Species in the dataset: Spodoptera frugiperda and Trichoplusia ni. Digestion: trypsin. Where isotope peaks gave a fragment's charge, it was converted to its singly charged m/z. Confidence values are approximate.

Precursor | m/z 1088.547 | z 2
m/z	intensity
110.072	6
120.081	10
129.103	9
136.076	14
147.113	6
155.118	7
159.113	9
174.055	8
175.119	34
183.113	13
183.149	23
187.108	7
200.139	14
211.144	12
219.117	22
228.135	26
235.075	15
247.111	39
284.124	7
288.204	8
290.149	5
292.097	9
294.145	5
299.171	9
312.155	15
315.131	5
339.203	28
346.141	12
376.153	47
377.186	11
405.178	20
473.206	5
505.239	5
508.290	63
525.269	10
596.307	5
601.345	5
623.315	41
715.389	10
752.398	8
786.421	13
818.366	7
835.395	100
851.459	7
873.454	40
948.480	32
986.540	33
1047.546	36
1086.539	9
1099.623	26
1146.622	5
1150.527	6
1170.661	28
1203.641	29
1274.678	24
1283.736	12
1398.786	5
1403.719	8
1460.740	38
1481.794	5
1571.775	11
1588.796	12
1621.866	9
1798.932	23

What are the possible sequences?
* NLAQGM[Oxidation]M[Oxidation]DLALLSANANQLR - confident

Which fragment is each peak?
376.153 internal-M[Oxidation]DL; 873.454 y8; 175.119 y1; 986.540 y9; 1170.661 y11; 1099.623 y10; 228.135 b2; 200.139 a2; 786.421 y7; 1283.736 y12; 715.389 y6; 299.171 b3; 288.204 y2; 601.345 y5

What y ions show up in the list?
y1, y2, y5, y6, y7, y8, y9, y10, y11 and y12.

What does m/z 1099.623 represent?
m/z: 1099.623 | Ion: y10 | Description: the last 10 residues (LLSANANQLR), charge 1+